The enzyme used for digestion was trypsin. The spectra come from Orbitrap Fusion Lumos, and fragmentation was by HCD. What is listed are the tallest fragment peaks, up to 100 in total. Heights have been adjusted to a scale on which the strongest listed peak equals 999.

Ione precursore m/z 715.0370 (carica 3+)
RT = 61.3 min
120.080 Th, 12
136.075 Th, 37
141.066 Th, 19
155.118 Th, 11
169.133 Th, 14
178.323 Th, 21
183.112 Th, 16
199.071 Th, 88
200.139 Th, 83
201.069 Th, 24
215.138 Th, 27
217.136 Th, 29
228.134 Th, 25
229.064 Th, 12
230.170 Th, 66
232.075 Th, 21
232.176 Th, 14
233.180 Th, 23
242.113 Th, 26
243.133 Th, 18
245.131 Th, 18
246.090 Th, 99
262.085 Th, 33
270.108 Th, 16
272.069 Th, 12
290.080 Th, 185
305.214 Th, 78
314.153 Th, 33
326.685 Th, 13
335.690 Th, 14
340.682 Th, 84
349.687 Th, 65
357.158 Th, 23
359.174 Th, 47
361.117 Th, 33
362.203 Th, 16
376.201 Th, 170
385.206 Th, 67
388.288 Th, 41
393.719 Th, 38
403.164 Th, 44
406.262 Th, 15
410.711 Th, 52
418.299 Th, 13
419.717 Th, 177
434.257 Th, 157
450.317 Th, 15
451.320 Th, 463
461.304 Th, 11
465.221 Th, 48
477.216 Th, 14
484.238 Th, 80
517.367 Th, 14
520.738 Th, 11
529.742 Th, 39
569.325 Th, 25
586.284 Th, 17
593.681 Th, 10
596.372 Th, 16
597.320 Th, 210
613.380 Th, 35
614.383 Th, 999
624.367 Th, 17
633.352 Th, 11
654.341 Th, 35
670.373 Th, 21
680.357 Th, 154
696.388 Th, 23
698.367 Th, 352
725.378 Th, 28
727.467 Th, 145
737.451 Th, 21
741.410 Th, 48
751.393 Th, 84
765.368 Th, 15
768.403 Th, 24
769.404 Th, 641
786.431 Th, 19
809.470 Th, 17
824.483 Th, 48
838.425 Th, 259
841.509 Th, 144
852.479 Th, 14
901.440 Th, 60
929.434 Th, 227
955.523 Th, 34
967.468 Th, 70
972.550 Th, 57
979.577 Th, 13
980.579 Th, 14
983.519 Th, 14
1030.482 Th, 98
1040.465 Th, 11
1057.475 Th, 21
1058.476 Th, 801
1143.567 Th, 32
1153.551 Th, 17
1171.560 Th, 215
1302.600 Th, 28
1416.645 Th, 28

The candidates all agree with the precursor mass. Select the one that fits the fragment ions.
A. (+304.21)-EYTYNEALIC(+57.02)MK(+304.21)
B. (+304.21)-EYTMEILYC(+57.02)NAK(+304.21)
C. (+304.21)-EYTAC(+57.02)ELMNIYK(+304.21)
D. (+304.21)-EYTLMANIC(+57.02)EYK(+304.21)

The answer is C.

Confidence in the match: confident
Ion assignments: 451.32 y1, 614.38 y2, 727.47 y3, 841.51 y4, 972.55 y5, 434.26 b1, 597.32 b2, 698.37 b3, 769.40 b4, 929.43 b5, 1058.48 b6, 1171.56 b7, 1302.60 b8, 1416.65 b9, 596.37 y2-H2O, 824.48 y4-NH3, 955.52 y5-NH3, 680.36 b3-H2O, 751.39 b4-H2O, 1040.47 b6-H2O, 1153.55 b7-H2O, 406.26 a1, 569.33 a2, 670.37 a3, 741.41 a4, 901.44 a5, 1030.48 a6, 1143.57 a7, 200.14 NI-CO internal, 215.14 EL-CO internal, 217.14 LM-CO internal, 228.13 NI internal, 232.08 AC(+57.02) internal, 243.13 EL internal, 245.13 LM internal, 246.09 MN internal, 262.09 C(+57.02)E-CO internal, 272.07 C(+57.02)E-H2O internal, 290.08 C(+57.02)E internal, 359.17 LMN internal, 361.12 AC(+57.02)E internal, 403.16 C(+57.02)EL internal, 136.08 immonium Y, 305.21 tag ion